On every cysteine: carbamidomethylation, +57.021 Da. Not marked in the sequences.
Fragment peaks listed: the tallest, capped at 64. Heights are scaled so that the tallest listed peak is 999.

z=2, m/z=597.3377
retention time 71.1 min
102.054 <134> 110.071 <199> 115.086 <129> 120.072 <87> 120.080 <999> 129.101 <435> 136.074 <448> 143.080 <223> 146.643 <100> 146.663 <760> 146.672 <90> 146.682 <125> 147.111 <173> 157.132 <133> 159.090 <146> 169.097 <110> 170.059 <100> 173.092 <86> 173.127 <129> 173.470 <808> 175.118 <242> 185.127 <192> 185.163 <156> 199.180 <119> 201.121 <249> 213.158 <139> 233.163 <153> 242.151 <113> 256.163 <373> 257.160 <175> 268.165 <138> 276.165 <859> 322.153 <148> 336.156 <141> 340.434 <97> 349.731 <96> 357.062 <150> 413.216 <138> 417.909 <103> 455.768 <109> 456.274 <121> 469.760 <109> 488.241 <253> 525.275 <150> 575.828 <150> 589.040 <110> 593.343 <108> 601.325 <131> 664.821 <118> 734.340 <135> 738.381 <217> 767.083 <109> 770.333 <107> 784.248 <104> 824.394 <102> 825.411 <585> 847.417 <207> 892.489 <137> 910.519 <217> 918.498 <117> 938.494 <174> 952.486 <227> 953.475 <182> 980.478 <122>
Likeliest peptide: [Carbamyl]-VLISHLPDTR
Assignment confidence: very likely
Close rivals: none
Modified residues: carbamylation on the N-terminus | Chemical formula: C52H88N16O16 | Precursor error: +3.7 ppm | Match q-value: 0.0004 | Observed mass: 1192.661 Da
Ions assigned: 175.12 is y1+; 276.17 is y2+; 488.24 is y4+; 601.33 is y5+; 738.38 is y6+; 825.41 is y7+; 413.22 is y7++; 938.49 is y8+; 469.76 is y8++; 143.08 is b1+; 256.16 is b2+; 456.27 is b4+; 593.34 is b5+; 918.50 is b8+; 115.09 is a1+; 110.07 is H immonium

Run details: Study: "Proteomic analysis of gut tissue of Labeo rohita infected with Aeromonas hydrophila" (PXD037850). Sample from Labeo rohita. The sample: material: intestine tissue; treatment: vehicle (PBS injection); time: 48 hours post infection. Protein cleavage by trypsin. Instrument = Orbitrap Fusion; fragmentation = HCD.